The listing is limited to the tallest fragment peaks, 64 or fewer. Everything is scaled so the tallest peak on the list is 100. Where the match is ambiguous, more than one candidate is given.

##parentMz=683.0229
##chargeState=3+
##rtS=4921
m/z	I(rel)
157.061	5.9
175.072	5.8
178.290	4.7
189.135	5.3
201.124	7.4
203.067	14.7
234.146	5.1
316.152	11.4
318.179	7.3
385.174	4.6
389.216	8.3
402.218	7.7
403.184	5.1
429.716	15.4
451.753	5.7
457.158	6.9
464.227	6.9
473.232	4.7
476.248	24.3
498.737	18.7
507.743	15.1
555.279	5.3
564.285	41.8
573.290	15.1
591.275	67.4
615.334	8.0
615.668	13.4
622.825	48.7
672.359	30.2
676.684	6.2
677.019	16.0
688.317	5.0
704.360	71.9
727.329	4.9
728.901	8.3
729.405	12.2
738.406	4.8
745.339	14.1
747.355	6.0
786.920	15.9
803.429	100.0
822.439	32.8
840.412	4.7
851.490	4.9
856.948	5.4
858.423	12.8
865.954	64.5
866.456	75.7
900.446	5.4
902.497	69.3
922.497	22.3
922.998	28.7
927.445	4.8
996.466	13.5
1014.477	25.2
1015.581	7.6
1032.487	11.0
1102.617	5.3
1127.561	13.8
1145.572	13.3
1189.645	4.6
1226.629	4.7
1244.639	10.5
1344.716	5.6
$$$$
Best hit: QTDELTGLSSLVVLDSAE(me)R
Reliability: 45%
Alternative assignments: QTDELTGLSSLVVLDSAER(me) 45%
The peaks do not settle the modification site.
Precursor neutral mass: 2046.047 Da
Ions assigned, taking the likeliest candidate: 157.061 (internal-SS-H2O), 175.072 (internal-SS), 201.124 (internal-LS), 203.067 (internal-DS), 316.152 (internal-LDS), 318.179 (y2), 389.216 (y3), 402.218 (y7++), 451.753 (y8++), 457.158 (b4-NH3), 476.248 (y4), 591.275 (y5), 677.019 (parent-H2O+++), 688.317 (b6), 704.360 (y6), 727.329 (b7-H2O), 745.339 (b7), 803.429 (y7), 840.412 (b8-H2O), 858.423 (b8), 902.497 (y8), 927.445 (b9-H2O), 1014.477 (b10-H2O), 1015.581 (y9), 1032.487 (b10), 1102.617 (y10), 1127.561 (b11-H2O), 1145.572 (b11), 1189.645 (y11), 1226.629 (b12-H2O), 1244.639 (b12)

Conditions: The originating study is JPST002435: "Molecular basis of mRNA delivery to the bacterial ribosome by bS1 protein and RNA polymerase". Source species: Escherichia coli. Sample details: fraction: peptide SEC fraction 8. The proteins were cleaved with trypsin. Run on Orbitrap Fusion Lumos, fragmented with HCD.